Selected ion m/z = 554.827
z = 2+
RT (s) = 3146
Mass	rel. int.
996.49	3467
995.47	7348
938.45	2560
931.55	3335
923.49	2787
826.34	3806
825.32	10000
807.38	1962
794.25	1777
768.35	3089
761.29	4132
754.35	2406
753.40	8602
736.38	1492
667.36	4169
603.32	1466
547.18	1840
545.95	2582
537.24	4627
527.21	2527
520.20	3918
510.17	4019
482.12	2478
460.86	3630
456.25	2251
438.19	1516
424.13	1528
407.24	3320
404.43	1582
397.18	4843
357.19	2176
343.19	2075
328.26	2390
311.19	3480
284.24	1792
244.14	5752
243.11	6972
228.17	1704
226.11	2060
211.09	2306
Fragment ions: 407.24 is y3 +M[+15.9949]IK, 520.20 is y4 +I, 667.36 is y5 +F, 768.35 is y6 +T, 825.32 is y7 +G, 938.45 is y8 +L, 995.47 is y9 +G, 284.24 is b3 +IGL, 243.11 is y2-NH3, 807.38 is y7-H2O, 424.13 is b5-H2O, 545.95 is p-H2O++, 826.34 is y7 isotope, 996.49 is y9 isotope
Rank 1: IGLGTFIM[+15.9949]IK [0.99]
Modified residues: oxidation on M8 | Share of listed intensity explained: 42% | Cleavages seen: 7 of 9 | Protein match: Signal transduction histidine-protein kinase/phosphatase DegS (degS, P13799) | Measured neutral mass: 1107.639 Da

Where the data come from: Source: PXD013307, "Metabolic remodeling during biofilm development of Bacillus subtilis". The sample material stems from Bacillus subtilis subsp. subtilis NCIB 3610 = ATCC 6051 = DSM 10. Experimental condition: strain: NCIB 3610; material: pellicle biofilm cells; time: 28 h. The digestion used trypsin. Method used for fragmentation: HCD. The fragment scans are low resolution (about ±0.5 m/z).